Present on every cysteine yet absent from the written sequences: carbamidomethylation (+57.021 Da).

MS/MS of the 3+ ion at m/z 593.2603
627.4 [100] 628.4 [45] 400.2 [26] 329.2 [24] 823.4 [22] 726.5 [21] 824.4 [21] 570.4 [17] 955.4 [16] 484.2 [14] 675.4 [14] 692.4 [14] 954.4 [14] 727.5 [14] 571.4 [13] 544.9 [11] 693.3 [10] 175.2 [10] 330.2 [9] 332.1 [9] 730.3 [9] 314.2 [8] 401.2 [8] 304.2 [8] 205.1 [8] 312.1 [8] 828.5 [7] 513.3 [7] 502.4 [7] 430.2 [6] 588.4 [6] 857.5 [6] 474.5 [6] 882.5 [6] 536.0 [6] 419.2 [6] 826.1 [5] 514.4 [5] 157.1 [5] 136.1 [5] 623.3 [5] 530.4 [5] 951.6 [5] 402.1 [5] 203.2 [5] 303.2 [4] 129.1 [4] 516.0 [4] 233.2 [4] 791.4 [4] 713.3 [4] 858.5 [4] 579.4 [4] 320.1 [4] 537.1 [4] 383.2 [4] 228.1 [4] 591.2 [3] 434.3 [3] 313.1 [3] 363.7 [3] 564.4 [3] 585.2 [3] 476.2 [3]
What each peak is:
  136.1 immonium Y
  157.1 y1-H2O
  175.2 y1
  233.2 b2-H3PO4
  303.2 a2
  314.2 y7^2+
  329.2 y3
  363.7 y8^2+
  383.2 y4-NH3
  400.2 y4
  401.2 y4 isotope
  419.2 b4-H3PO4
  430.2 b3
  513.3 y5
  570.4 y6
  627.4 y7
  628.4 y7 isotope
  692.4 b7-H3PO4
  726.5 y8
  823.4 b8-H3PO4
  857.5 y9
  858.5 y9 isotope
  954.4 b9-H3PO4
Candidate: S(+79.97)YVSSGEMMVGGLAPGR, 0.95
Molecular formula: C71H117N20O27PS2; Monoisotopic mass: 1776.7576 Da; Precursor mass error: +0.8 ppm; Explained intensity: 56%; Protein match: Glial fibrillary acidic protein (GFAP, P14136); Organism: Homo sapiens; Measured neutral mass: 1776.759 Da; Order not shown by the fragments: S1-V3, S4-M8, P15-G16

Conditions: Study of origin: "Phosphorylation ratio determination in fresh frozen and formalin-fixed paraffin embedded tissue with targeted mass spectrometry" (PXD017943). The biological material was derived from Homo sapiens. Recorded for this sample: material: formalin-fixed paraffin-embedded brain tissue; clinical group: glioblastoma multiforme. The mass spectrometer used for acquisition was Orbitrap Fusion Lumos. Low-resolution MS/MS; allow 0.5 m/z on fragment masses.